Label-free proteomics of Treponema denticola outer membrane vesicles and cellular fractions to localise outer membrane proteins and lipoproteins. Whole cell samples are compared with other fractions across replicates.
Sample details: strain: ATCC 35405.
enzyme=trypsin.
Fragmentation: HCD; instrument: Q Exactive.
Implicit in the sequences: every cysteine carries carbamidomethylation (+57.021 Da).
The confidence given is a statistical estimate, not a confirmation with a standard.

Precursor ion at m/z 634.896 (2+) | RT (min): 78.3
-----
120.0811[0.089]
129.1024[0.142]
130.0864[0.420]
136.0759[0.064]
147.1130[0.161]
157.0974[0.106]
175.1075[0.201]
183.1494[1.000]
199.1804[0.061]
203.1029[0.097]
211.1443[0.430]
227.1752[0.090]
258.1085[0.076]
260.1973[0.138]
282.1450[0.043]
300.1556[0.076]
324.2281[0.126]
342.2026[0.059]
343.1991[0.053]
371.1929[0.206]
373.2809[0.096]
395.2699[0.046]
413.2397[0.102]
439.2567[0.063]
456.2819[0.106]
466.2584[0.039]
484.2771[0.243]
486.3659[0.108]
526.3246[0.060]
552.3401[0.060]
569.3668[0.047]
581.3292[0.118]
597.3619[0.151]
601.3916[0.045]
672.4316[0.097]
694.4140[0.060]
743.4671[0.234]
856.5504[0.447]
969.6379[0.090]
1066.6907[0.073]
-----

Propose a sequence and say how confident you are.
* TTPILAADLLLK (very strong)

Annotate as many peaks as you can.
internal PI-CO: 183.1494
y8: 856.5504
internal PI: 211.1443
y1-NH3: 130.0864
y7: 743.4671
internal LAAD: 371.1929
a2: 175.1075
y1: 147.1130
b6: 597.3619
y1-H2O: 129.1024
y2: 260.1973
internal PIL: 324.2281
internal PILAAD: 581.3292
y4: 486.3659
b4: 413.2397
b2: 203.1029
y6: 672.4316
y3: 373.2809
y9: 969.6379
internal IL: 227.1752
b3: 300.1556
internal AAD: 258.1085
y10: 1066.6907
internal IL-CO: 199.1804
b5: 526.3246
internal DLL: 342.2026
a6: 569.3668
y5: 601.3916
b3-H2O: 282.1450

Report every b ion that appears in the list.
b2, b3, b4, b5 and b6.